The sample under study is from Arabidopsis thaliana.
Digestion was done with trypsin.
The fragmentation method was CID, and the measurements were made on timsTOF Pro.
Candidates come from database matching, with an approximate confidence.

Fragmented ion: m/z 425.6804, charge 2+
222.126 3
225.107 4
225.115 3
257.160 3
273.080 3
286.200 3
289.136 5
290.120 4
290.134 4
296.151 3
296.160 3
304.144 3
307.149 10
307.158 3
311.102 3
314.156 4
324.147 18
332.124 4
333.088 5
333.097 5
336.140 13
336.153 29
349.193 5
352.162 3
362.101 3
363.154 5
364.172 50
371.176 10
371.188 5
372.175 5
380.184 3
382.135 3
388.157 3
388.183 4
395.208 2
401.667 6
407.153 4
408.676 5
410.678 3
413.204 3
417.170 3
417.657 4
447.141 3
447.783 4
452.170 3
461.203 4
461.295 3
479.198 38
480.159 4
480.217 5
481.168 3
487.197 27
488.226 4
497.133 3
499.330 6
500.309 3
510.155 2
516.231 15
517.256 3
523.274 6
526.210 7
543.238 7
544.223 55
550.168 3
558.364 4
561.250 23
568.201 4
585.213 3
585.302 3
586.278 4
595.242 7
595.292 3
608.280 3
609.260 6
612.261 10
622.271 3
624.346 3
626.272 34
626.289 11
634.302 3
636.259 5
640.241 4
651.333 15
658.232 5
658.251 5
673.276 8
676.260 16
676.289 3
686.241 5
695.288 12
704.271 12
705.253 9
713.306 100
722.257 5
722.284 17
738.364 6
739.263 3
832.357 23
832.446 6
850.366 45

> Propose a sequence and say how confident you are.
HSFDGC(cam)K
Certainty: confident
Lower-ranked matches: n/a

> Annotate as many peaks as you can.
289.14 [y2-H2O], 290.12 [y2-NH3], 307.15 [y2], 364.17 [y3], 372.18 [b3], 417.17 [parent-NH3(2+)], 479.20 [y4], 487.20 [b4], 516.23 [a5], 526.21 [b5-H2O], 544.22 [b5], 626.27 [y5], 686.24 [b6-H2O], 695.29 [y6-H2O], 713.31 [y6], 850.37 [parent]

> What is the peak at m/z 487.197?
Identity of m/z 487.197: b4 - the first 4 residues (HSFD), charge 1+.

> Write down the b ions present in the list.
b3, b4 and b5.

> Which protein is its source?
DDB1- and CUL4-associated factor homolog 1 (DCAF1, Q9M086), residues 1547 to 1553 (shared; other genes: 1).